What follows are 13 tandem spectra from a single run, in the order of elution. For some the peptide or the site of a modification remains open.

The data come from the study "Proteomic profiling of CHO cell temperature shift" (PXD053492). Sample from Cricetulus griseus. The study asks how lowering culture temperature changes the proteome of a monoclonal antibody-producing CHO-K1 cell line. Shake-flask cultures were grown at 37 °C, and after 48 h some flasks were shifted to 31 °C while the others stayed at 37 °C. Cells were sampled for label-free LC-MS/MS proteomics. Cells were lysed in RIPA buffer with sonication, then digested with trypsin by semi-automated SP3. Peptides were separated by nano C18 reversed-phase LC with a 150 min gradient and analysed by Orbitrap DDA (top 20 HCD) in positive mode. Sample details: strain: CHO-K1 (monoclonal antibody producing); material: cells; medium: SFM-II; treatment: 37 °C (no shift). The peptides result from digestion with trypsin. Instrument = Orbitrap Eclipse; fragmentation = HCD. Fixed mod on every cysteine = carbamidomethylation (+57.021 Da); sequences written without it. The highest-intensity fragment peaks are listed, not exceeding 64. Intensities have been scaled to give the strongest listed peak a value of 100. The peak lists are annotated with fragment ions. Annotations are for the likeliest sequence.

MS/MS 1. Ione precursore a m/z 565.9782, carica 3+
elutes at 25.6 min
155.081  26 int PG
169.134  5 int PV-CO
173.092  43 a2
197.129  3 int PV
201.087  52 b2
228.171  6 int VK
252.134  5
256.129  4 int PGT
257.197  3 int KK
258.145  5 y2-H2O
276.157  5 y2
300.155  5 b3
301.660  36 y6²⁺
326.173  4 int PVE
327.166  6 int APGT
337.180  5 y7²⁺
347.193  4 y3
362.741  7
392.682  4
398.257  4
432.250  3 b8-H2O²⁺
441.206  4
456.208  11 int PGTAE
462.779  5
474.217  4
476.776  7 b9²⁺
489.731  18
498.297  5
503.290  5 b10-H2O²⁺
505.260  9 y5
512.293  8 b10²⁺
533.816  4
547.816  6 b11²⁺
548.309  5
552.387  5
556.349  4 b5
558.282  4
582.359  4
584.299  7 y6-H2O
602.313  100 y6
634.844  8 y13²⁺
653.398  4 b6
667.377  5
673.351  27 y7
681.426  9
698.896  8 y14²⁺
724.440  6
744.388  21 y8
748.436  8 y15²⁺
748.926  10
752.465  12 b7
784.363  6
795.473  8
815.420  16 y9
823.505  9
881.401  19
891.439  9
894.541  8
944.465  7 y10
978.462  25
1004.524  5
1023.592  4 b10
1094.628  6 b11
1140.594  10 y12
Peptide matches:
1. AEVKKPVEAAAPGTAEK, 99%
Theoretical neutral mass: 1694.9203 Da; Precursor mass error: -4.4 ppm; Share of listed intensity explained: 72%; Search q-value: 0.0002; Termini: one end was not made by the enzyme; Order not fixed by the main ion series: A1-E2, G13-T14, E16-K17

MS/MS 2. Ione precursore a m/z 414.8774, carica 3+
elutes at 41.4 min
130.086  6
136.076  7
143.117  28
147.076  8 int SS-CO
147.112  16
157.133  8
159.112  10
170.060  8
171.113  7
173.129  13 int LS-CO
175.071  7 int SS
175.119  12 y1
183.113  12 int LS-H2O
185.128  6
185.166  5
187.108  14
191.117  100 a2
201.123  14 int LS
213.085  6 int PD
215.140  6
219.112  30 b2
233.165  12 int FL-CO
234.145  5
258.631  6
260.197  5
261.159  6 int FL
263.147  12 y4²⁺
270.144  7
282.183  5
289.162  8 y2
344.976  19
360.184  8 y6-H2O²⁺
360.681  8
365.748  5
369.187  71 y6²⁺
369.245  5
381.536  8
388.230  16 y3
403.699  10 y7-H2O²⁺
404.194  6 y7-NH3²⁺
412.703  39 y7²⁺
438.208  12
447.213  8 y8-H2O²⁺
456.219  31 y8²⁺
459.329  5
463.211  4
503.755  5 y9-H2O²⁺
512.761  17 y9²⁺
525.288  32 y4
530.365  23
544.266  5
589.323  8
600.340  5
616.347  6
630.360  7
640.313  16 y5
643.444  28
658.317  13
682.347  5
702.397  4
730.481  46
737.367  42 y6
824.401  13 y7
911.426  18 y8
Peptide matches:
1. AFLSSPDHVNR, 99%
Theoretical neutral mass: 1241.6153 Da; Precursor mass error: -3.9 ppm; Share of listed intensity explained: 61%; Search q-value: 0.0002; Order not fixed by the main ion series: A1-F2

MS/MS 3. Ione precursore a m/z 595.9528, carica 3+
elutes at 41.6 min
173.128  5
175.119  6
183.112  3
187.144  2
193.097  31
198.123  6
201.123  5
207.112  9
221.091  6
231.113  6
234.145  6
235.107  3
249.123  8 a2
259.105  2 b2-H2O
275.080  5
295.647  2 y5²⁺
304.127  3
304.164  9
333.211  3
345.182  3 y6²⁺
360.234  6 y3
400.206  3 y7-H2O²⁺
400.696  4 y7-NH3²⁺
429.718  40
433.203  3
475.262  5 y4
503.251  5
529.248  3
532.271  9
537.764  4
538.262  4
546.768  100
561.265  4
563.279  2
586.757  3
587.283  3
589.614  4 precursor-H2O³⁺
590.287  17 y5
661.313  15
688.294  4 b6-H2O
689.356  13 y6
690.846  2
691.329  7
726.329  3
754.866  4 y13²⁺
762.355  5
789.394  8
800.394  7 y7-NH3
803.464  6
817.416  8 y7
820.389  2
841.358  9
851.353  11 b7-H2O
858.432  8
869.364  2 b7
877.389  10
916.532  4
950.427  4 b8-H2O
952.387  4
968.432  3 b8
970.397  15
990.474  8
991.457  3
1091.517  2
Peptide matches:
1. EFEDKGYVQVDDGRK with an M+1 precursor, 99%
Theoretical neutral mass: 1783.8377 Da; Share of listed intensity explained: 22%; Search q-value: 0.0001; Order not fixed by the main ion series: E1-F2, E3-Y7, G13-K15

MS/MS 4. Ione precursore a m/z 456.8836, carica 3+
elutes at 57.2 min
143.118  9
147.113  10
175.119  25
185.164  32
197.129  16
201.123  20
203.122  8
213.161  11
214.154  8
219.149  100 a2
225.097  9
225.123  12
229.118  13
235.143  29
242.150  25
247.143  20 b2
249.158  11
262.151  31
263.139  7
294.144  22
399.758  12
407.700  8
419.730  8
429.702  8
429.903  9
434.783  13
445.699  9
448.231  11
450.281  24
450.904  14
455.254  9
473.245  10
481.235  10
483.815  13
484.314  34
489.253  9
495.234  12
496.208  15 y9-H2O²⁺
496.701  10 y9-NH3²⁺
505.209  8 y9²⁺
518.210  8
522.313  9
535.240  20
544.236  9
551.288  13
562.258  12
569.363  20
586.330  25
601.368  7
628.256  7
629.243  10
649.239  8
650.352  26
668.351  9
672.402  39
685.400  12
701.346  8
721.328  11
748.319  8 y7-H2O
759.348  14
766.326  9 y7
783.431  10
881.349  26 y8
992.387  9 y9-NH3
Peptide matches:
1. FVLQDGAHHMVD, 75%

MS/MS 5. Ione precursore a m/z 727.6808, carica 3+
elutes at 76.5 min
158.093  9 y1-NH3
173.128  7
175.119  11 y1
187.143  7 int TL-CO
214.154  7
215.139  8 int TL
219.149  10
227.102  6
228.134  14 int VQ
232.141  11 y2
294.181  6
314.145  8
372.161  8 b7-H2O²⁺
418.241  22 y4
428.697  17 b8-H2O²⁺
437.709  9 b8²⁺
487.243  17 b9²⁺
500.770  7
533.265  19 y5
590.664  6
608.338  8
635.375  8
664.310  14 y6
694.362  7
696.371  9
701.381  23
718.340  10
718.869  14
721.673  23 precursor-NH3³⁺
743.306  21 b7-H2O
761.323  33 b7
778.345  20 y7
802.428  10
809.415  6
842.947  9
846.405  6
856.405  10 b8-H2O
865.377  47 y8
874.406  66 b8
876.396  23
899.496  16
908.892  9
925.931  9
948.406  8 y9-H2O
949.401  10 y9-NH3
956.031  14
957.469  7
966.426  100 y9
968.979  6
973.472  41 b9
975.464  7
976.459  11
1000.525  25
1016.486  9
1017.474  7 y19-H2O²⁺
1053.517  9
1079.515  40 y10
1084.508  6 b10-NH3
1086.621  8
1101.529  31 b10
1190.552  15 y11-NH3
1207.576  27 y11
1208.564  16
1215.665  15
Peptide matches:
1. KACNDATLVQITSNMDSVGR with an M+1 precursor, 90%
Theoretical neutral mass: 2179.0362 Da; Share of listed intensity explained: 66%; Order not fixed by the main ion series: K1-T7, S17-V18

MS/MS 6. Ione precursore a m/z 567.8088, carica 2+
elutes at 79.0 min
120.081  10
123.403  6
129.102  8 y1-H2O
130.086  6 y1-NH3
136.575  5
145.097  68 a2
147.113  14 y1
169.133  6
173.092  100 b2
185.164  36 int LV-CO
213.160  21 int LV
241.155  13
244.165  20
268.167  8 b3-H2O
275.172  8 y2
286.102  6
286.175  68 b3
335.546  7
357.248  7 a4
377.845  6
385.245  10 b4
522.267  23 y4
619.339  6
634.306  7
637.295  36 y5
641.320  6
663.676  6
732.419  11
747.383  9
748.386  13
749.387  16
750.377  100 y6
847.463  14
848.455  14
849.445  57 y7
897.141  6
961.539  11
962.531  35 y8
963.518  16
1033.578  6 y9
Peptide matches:
1. TALVLDGW[Trp->Kynurenin]QK, 90%
Theoretical neutral mass: 1133.6081 Da; Precursor mass error: -4.4 ppm; Share of listed intensity explained: 74%; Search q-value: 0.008; Order not fixed by the main ion series: G7-W8

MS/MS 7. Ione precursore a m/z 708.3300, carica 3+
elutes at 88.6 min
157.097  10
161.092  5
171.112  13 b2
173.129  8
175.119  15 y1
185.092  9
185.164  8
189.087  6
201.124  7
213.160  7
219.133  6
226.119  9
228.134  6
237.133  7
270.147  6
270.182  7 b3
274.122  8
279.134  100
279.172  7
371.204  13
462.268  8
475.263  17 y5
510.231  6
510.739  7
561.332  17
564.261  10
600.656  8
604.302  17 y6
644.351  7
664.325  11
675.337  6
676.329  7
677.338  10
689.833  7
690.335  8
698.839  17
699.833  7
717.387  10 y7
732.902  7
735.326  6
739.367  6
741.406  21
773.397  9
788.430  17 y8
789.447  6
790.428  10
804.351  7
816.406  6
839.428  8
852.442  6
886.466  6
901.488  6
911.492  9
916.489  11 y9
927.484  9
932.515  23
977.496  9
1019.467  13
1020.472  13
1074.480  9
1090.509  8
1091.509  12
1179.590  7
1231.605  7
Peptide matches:
1. GIVPDCADSYQQALEGTAAR with an M+1 precursor, 80%
2. GIVPDCADSYQ[Deamidated]QALEGTAAR, 5%
Either deamidation, or the instrument picked a heavier isotope.
From protein: Ras GTPase-activating-like protein IQGAP3 isoform X1 (Iqgap3, A0A9J7J4X4)

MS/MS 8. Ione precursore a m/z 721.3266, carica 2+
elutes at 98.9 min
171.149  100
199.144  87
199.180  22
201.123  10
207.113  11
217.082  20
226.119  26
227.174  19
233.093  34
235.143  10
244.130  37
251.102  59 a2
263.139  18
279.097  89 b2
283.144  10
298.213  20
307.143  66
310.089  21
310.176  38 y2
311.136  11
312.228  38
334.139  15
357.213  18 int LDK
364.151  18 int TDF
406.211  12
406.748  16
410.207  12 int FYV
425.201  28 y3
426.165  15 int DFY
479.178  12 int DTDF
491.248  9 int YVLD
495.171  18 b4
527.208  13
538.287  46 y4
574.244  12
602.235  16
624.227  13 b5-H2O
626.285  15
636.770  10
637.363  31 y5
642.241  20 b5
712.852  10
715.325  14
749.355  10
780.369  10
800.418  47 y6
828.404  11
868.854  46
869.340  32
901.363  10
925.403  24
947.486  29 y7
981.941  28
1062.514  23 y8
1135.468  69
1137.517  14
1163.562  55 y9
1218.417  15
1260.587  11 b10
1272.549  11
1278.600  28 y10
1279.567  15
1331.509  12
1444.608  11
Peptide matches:
1. YDTDFYVLDKY, 99%
Theoretical neutral mass: 1440.6449 Da; Precursor mass error: -4.3 ppm; Share of listed intensity explained: 38%; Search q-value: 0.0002; Termini: one end was not made by the enzyme; Order not fixed by the main ion series: none

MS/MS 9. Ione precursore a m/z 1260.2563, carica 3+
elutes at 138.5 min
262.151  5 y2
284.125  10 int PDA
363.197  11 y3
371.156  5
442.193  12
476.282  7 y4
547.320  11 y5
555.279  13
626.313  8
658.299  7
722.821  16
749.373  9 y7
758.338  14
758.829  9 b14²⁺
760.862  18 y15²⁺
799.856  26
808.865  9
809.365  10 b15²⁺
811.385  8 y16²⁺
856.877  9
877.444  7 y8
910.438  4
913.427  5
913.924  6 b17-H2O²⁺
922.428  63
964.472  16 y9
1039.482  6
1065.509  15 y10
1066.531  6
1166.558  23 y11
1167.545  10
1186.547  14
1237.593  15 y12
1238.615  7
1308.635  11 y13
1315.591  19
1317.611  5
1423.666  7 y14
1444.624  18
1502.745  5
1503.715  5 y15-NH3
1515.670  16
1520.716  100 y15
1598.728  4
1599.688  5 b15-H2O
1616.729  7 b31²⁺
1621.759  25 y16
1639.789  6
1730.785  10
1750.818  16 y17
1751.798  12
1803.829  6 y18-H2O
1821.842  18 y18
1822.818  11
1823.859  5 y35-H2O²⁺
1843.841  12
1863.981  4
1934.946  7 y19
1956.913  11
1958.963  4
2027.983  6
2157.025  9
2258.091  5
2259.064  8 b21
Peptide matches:
1. [Carbamyl]-AAADALAFHEFEEATNLLAETPDAATTSQSDALTSR, 60%

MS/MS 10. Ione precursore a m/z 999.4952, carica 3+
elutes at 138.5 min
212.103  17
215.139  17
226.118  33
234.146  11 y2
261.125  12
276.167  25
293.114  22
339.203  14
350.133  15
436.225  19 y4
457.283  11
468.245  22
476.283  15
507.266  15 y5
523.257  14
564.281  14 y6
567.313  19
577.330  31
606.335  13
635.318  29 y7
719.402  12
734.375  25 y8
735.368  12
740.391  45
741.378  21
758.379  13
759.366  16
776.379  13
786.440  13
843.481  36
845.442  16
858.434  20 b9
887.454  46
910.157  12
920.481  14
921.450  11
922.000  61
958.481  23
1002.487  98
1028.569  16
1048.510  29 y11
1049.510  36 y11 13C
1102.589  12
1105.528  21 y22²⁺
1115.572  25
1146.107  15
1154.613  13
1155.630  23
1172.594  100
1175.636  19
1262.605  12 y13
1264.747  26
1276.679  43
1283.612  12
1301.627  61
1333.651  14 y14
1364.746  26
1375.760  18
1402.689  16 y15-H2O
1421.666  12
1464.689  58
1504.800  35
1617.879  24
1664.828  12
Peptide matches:
1. VSMELGGLAPFIVFDSAN[Deamidated]VDQAVAGAMASK, 65%
2. VSMELGGLAPFIVFDSANVDQ[Deamidated]AVAGAMASK, 20%
Positional isomers that this scan does not fully resolve.

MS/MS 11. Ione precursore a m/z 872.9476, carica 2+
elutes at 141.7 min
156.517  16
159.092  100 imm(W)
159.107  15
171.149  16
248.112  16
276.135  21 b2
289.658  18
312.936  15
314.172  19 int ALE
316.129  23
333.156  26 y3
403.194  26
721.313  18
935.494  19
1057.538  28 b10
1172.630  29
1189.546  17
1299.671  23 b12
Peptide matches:
1. FQLGDPTLNALEIWGA, 85%
Theoretical neutral mass: 1743.8832 Da; Precursor mass error: -1.5 ppm; Share of listed intensity explained: 49%; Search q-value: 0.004; Termini: one end was not made by the enzyme; Order not fixed by the main ion series: F1-Q2, L3-A10, L11-E12, W14-A16

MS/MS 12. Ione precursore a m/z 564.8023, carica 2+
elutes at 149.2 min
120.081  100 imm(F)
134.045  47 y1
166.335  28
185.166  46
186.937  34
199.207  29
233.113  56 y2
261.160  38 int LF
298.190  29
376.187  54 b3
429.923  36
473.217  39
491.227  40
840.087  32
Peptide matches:
1. FDLFFILVD, 70%

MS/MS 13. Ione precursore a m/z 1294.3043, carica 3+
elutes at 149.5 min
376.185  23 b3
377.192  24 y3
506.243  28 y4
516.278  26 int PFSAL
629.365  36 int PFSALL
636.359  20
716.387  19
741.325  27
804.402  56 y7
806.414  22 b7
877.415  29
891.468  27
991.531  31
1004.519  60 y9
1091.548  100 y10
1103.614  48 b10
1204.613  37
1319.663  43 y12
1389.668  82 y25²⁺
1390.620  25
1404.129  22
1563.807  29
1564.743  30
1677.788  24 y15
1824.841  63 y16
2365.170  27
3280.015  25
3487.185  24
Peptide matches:
1. EVFVPFSALLPMVSPN[Deamidated]DLVFDGWDISSLNLAEAMR, 85%
Theoretical neutral mass: 3879.9103 Da; Precursor mass error: -5.0 ppm; Share of listed intensity explained: 63%; From protein: Inositol-3-phosphate synthase 1 (Isyna1, A0A061IMX3); Order not fixed by the main ion series: E1-F3, V4-S7, A8-L10, P11-V19, D21-W23, D24-I25, S27-L28, N29-A31, A33-R35